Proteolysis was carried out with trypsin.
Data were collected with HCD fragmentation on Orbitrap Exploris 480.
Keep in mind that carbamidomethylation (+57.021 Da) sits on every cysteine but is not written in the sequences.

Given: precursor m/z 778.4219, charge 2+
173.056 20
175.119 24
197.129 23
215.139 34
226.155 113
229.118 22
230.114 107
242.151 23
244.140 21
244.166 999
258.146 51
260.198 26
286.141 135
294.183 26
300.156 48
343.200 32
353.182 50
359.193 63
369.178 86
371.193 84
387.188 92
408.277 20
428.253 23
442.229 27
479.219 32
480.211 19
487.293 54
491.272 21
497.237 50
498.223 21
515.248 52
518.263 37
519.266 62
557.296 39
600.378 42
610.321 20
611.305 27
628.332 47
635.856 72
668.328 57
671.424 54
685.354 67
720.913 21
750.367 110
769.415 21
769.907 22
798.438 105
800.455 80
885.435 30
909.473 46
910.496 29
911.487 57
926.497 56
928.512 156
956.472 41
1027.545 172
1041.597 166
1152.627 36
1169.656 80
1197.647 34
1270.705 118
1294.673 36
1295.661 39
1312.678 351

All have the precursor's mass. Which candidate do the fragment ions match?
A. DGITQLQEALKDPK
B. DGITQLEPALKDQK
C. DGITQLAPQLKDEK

A: DGITQLQEALKDPK. Matches (b and y ions) = 20 for A, 11 for B and 11 for C.

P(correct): 0.99
Explained peaks: 173.056 [b2], 197.129 [IT-H2O internal], 215.139 [IT internal], 226.155 [y2-H2O], 230.114 [TQ internal], 242.151 [QL internal], 244.166 [y2], 258.146 [a3], 286.141 [b3], 343.200 [ITQ internal], 353.182 [LQE-H2O internal], 359.193 [y3], 369.178 [b4-H2O], 371.193 [LQE internal], 387.188 [b4], 428.253 [ALKD internal], 442.229 [LQEA internal], 487.293 [y4], 497.237 [b5-H2O], 498.223 [b5-NH3], 515.248 [b5], 600.378 [y5], 610.321 [b6-H2O], 611.305 [b6-NH3], 628.332 [b6], 635.856 [y11²⁺], 720.913 [y13²⁺], 769.415 [precursor-H2O²⁺], 769.907 [precursor-NH3²⁺], 800.455 [y7], 885.435 [b8], 910.496 [y8-H2O], 911.487 [y8-NH3], 928.512 [y8], 956.472 [b9], 1041.597 [y9], 1152.627 [y10-NH3], 1169.656 [y10], 1197.647 [b11], 1270.705 [y11], 1294.673 [b12-H2O], 1295.661 [b12-NH3], 1312.678 [b12]